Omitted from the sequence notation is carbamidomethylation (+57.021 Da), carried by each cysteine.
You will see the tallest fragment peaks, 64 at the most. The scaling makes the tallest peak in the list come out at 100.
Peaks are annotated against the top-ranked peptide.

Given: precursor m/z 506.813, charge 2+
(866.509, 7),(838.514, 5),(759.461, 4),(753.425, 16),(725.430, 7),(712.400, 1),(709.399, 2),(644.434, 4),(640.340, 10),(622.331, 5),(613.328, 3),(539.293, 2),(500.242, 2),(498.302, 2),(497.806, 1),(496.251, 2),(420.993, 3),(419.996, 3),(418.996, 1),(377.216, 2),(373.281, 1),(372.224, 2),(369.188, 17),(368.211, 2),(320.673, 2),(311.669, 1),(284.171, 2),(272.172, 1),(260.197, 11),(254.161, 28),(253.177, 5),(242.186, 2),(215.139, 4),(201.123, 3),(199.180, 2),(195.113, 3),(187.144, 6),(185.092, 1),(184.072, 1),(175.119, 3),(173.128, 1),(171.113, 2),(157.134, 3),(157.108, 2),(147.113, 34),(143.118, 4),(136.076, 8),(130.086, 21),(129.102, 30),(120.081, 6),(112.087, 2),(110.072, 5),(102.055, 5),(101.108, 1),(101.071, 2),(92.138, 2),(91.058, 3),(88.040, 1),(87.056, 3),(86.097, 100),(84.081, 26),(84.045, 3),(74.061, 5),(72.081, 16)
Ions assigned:
147.11 → y1
260.20 → y2
373.28 → y3
644.43 → y6
759.46 → y7
254.16 → b2
369.19 → b3
539.29 → b5
640.34 → b6
320.67 → b6++
753.43 → b7
377.22 → b7++
866.51 → b8
129.10 → y1-H2O
130.09 → y1-NH3
242.19 → y2-H2O
622.33 → b6-H2O
311.67 → b6-H2O++
368.21 → b7-H2O++
725.43 → a7
838.51 → a8
497.81 → precursor-H2O++
498.30 → precursor-NH3++
143.12 → int GL-CO
171.11 → int GL
187.14 → int LT-CO
215.14 → int LT
74.06 → imm. T
84.08 → imm. K-NH3
86.10 → imm. L/I
101.11 → imm. K
112.09 → imm. R-NH3
Matches:
1. RPN(+0.98)GLTLLK	99%
Modifications: deamidation on N3
Chemical formula: C45H81N13O13
Theoretical neutral mass: 1011.6077 Da
Matched intensity: 79%
Bond coverage: 6 of 8
From protein: Gamma-glutamyl phosphate reductase (proA, F4LRA8)
Position in protein: 100-108
Taxon: Tepidanaerobacter acetatoxydans
Precursor neutral mass: 1011.611 Da
Order not fixed by the main ion series: R1-P2, G4-L5

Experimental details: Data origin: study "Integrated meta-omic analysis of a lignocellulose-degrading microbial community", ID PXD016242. A cellulose-degrading, methane-producing microbial consortium (SEM1b) enriched from a biogas reactor was grown on spruce cellulose and sampled over its life cycle at eight time points in triplicate flasks. Metaproteomics, with metatranscriptomics and metabolomics, was used to estimate absolute protein and RNA levels and protein-to-RNA ratios per population over time. Sample conditions: organism: SEM1b microbial consortium (Ruminiclostridium thermocellum, Coprothermobacter proteolyticus, Methanothermobacter thermautotrophicus and others); material: cells from culture; medium: spruce cellulose medium; time: 23 h. Digestion enzyme: trypsin. Fragmentation was carried out by HCD, with Q Exactive as the instrument.